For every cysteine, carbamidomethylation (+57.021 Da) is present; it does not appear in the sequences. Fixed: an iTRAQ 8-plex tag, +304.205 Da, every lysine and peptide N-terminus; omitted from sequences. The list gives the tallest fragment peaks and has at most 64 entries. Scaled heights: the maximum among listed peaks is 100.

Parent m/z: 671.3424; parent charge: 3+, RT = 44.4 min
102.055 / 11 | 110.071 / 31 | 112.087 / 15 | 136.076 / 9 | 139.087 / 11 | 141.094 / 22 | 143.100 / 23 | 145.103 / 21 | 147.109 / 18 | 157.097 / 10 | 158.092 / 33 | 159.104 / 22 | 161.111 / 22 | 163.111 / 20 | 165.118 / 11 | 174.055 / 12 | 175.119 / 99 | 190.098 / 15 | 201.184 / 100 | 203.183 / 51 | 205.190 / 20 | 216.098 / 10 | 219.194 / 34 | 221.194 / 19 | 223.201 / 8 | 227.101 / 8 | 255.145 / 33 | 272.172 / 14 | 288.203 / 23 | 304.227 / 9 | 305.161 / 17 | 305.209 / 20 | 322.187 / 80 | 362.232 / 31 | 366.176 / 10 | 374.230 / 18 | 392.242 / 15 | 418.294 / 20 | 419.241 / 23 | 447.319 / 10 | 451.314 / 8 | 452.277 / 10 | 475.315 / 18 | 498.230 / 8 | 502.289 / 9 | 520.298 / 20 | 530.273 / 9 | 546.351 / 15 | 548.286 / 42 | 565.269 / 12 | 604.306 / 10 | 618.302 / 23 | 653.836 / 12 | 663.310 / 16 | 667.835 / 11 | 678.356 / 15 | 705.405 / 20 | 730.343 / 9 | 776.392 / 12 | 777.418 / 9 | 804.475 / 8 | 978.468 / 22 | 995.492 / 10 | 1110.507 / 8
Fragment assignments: y1+ (175.119), y2+ (322.187), y1-NH3+ (158.092), b7++ (618.302), y7-NH3+ (978.468), b2+ (520.298), intact tag (305.209), y2-NH3+ (305.161), imm R-NH3 (112.087), b1+ (392.242), y5+ (678.356), y4+ (565.269), b8++ (667.835), imm E (102.055), y7+ (995.492), y6+ (777.418), b2-H2O+ (502.289), y8+ (1110.507), PERD internal (498.230)
Possible peptides:
#1 SQPERDW[Dioxidation]VLNEFR: 0.90
Precursor error: -0.6 ppm
Intensity explained: 33%
Bonds covered: 9 of 12
Neutral mass: 2011.005 Da

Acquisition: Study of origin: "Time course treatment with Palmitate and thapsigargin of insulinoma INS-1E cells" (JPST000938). Derived from Rattus rattus. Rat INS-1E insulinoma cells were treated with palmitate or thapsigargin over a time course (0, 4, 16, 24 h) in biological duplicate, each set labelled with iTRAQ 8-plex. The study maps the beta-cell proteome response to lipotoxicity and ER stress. Recorded for this sample: material: INS-1E insulinoma cells; strain: INS-1E. Protein cleavage by trypsin. MS2 spectra: HCD, acquired on LTQ Orbitrap Velos.